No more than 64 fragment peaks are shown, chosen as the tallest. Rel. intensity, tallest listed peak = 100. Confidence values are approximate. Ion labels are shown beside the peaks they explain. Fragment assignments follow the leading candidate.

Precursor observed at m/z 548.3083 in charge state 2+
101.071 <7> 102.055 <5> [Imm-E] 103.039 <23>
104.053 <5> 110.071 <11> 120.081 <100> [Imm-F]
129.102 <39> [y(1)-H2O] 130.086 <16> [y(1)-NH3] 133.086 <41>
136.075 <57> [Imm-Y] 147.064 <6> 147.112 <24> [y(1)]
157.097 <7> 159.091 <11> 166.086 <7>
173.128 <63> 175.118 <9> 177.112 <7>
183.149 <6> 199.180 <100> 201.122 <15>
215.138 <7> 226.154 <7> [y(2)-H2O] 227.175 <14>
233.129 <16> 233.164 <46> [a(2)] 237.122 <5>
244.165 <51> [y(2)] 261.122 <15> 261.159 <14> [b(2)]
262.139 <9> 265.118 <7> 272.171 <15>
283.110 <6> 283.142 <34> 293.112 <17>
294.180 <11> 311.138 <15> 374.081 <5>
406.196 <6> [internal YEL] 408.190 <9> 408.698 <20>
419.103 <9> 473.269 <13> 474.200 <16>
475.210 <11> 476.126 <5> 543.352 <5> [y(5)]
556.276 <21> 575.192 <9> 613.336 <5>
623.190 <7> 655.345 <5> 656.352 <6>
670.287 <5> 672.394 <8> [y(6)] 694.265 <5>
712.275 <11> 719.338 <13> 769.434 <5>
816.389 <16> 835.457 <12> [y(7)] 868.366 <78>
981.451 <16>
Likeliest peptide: LFYELSVPK, high, 99%
Calculated mass: 1094.6012 Da; Matched intensity: 33%; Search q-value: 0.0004; Neutral mass: 1094.602 Da; Order not fixed by the main ion series: L1-F2, L5-V7

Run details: Derived from Drosophila melanogaster. Digestion of the proteins employed trypsin. The instrument in this experiment was Q Exactive; ions were fragmented by HCD.